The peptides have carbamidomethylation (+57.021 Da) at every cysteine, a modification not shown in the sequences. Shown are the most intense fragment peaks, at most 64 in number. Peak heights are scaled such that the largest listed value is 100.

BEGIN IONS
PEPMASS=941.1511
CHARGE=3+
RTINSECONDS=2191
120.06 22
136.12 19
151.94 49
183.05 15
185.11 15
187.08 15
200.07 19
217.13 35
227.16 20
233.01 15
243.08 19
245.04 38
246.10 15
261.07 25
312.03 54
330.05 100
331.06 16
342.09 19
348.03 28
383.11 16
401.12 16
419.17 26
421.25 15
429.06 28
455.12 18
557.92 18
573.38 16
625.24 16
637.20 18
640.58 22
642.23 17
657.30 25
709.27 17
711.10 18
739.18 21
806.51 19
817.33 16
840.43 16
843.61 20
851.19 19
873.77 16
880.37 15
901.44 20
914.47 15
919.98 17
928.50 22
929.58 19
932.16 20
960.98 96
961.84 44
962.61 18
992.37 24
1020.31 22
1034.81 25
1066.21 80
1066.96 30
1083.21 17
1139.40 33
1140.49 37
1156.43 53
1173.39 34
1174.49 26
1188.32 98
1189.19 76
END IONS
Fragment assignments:
m/z 637.20: y5
m/z 806.51: y14++
m/z 960.98: y17++ +PLV
m/z 1066.21: y19++ +PL
m/z 1139.40: y20++ +F
m/z 1188.32: y21++ +P
m/z 261.07: b2 +EM
m/z 348.03: b3 +S
m/z 901.44: b8
m/z 243.08: b2-H2O
m/z 330.05: b3-H2O
m/z 233.01: a2
m/z 419.17: a4
m/z 120.06: immonium F
ID: EMSVPFPLPLVHPPAQITDDIM(+15.99)MVK
Conf.: low
Other contenders: EMSVPFPLPLVHPPAQITDDIMM(+15.99)VK - low
The site of the modification is ambiguous.
Protein: RE61424p (Dmel\CG1888, Q7JWH6)
Location: 171-195
Taxon: Drosophila melanogaster

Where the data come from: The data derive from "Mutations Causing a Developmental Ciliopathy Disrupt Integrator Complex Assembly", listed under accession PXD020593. The study covers Drosophila melanogaster and Homo sapiens. Proteins were proteolysed with trypsin. MS instrument: Orbitrap Fusion. Fragment m/z values are accurate only to about 0.5.